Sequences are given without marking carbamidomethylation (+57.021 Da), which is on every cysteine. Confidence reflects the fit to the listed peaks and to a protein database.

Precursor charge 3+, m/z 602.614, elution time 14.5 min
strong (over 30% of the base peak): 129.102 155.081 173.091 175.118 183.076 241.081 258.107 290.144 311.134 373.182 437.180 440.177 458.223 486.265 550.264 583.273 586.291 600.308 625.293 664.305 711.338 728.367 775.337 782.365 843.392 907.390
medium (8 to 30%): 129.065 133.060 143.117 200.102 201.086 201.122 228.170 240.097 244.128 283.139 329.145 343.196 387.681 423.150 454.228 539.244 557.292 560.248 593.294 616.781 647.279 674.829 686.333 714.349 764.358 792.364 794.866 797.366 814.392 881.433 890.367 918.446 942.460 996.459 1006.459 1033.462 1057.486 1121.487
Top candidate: EAQEVKDVDQNLM[Oxidation]DR
ID confidence: very high
PTMs: oxidation on M13; Formula: C72H120N22O30S; Calculated monoisotopic mass: 1804.8261 Da; Intensity explained: 73%; Organism: Mus musculus; Observed mass: 1804.820 Da; Order taken from the database: E1-A2
Annotation:
ion	m/z
a2	173.091
y1	175.118
b2-H2O	183.076
internal-AQ	200.102
b2	201.086
internal-VK	228.170
internal-QE-H2O	240.097
internal-KD	244.128
internal-QE	258.107
y2	290.144
b3-H2O	311.134
b3	329.145
internal-VKD	343.196
y3-CH4SO	373.182
y6-H2O++	387.681
y3	437.180
b4-H2O	440.177
internal-KDVD	458.223
y4-CH4SO	486.265
b5-H2O	539.244
y4	550.264
y10-CH4SO++	593.294
y5-CH4SO	600.308
y10-NH3++	616.781
y10++	625.293
y5-NH3	647.279
y5	664.305
y11++	674.829
y6-CH4SO	728.367
y6-NH3	775.337
b7-H2O	782.365
y6	792.364
y13-NH3++	794.866
y7-CH4SO	843.392
b8-H2O	881.433
y7-NH3	890.367
y7	907.390
y8-CH4SO	942.460
b9-H2O	996.459
y8	1006.459
y9-CH4SO	1057.486
y9	1121.487

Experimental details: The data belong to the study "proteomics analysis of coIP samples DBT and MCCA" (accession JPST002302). The biological material was derived from Mus musculus. Conditions of this sample: genotype: wild type; treatment: anti-DBT antibody pull-down. Digestion of the proteins employed trypsin. Instrument: Q Exactive; fragmentation: HCD.